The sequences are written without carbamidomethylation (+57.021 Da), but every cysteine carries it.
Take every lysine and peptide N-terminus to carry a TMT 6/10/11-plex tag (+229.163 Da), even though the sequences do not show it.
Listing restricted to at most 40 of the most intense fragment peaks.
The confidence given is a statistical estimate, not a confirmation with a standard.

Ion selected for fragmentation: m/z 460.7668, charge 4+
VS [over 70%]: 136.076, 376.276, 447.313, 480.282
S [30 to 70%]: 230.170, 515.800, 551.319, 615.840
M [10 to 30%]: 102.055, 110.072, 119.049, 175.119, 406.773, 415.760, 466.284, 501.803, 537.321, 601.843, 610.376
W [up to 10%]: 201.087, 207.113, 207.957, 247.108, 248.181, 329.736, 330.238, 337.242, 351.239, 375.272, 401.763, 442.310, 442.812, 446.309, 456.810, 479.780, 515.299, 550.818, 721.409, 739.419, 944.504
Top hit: NKEEAAEYAK [confident]
Calculated mass: 1839.0347 Da; Precursor mass error: +1.9 ppm; Matched intensity: 73%; Taxon: Mus musculus
Explained peaks:
102.06	E immonium
136.08	Y immonium
201.09	internal-EA
230.17	cleaved tag
351.24	b2(2+)
376.28	y1
415.76	b3(2+)
447.31	y2
480.28	b4(2+)
515.80	b5(2+)
551.32	b6(2+)
610.38	y3
615.84	b7(2+)
721.41	y4-18
739.42	y4

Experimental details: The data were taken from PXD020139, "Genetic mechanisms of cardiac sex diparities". Taxonomy: Mus musculus. Sample details: material: heart; mixed conditions: sexes and strains or genotypes in one TMT set; fraction: 3. The protease used was trypsin. Measured on Q Exactive HF (HCD).